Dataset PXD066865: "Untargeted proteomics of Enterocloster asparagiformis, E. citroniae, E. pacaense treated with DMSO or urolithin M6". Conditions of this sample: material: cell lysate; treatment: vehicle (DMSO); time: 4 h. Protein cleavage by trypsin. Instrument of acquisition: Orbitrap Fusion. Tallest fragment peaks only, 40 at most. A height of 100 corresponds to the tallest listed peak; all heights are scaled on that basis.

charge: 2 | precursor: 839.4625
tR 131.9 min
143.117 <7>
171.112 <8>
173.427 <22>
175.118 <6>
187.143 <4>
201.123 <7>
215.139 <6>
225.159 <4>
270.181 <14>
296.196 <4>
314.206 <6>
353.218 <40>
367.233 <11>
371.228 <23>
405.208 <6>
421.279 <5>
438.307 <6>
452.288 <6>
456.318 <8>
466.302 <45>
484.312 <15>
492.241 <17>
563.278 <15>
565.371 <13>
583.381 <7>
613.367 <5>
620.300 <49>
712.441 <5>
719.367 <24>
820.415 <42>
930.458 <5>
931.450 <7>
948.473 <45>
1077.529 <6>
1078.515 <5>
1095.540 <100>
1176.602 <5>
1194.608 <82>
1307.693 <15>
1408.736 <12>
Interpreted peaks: 175.118 is y1+ +R, 405.208 is y3+ +TE, 492.241 is y4+ +S, 563.278 is y5+ +A, 620.300 is y6+ +G, 719.367 is y7+ +V, 820.415 is y8+ +T, 948.473 is y9+ +Q, 1095.540 is y10+ +F, 1194.608 is y11+ +V, 1307.693 is y12+ +I, 1408.736 is y13+ +T, 171.112 is b2+ +GL, 270.181 is b3+ +V, 371.228 is b4+ +T, 484.312 is b5+ +I, 583.381 is b6+ +V, 930.458 is y9-H2O+, 931.450 is y9-NH3+, 1077.529 is y10-H2O+, 1078.515 is y10-NH3+, 1176.602 is y11-H2O+, 353.218 is b4-H2O+, 466.302 is b5-H2O+, 565.371 is b6-H2O+, 712.441 is b7-H2O+, 143.117 is a2+, 456.318 is a5+, 187.143 is int TI-CO, 201.123 is int VT, 215.139 is int TI, 296.196 is int LVT-H2O, 314.206 is int LVT
Sequences that fit:
* GLVTIVFQTVGASTER | 0.99
PTMs: none | Chemical formula: C74H124N20O24 | Monoisotopic mass: 1676.9097 Da | Precursor error: +0.4 ppm | Explained intensity: 92% | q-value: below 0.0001 | Measured neutral mass: 1676.910 Da